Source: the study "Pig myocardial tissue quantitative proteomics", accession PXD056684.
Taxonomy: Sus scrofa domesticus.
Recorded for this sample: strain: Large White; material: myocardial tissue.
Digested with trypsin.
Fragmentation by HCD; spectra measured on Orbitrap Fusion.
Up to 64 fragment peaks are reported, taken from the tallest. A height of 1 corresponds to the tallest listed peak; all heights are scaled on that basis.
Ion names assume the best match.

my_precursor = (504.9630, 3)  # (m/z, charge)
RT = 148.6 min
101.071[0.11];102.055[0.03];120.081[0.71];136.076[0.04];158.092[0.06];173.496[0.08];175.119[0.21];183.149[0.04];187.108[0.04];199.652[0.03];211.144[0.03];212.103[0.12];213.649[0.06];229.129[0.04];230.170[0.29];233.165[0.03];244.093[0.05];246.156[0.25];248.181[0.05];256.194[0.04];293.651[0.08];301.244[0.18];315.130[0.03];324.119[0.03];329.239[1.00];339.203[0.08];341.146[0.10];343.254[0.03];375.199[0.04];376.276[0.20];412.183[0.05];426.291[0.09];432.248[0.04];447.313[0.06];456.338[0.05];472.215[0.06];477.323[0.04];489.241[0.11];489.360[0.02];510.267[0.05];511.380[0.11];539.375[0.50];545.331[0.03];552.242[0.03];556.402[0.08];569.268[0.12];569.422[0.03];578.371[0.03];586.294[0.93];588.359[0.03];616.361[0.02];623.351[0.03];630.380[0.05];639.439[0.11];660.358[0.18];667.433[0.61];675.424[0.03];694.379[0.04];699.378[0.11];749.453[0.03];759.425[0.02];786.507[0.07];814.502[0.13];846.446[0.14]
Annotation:
175.12: y1
246.16: y2
375.20: y3
489.24: y4
586.29: y5
293.65: y5++
699.38: y6
846.45: y7
329.24: b1
426.29: b2
539.38: b3
667.43: b4
814.50: b5
158.09: y1-NH3
229.13: y2-NH3
472.22: y4-NH3
569.27: y5-NH3
301.24: a1
511.38: a3
639.44: a4
786.51: a5
183.15: internal-PL-CO
211.14: internal-PL
212.10: internal-PN
244.09: internal-NE
315.13: internal-NEA
339.20: internal-PLQ
341.15: internal-PNE
412.18: internal-PNEA
101.07: immonium Q
102.06: immonium E
120.08: immonium F
230.17: whole tag
ID: [TMT6plex]-VPLQFLPNEAR - 0.99
Mods: a TMT 6/10/11-plex tag on the N-terminus
Share of listed intensity explained: 81%
Backbone bonds with an ion: 10 of 10
Protein: NADH dehydrogenase [ubiquinone] 1 subunit C2 (NDUFC2, A0A4X1UCN9)
Protein's organism: Sus scrofa
Residues the ladder does not order: none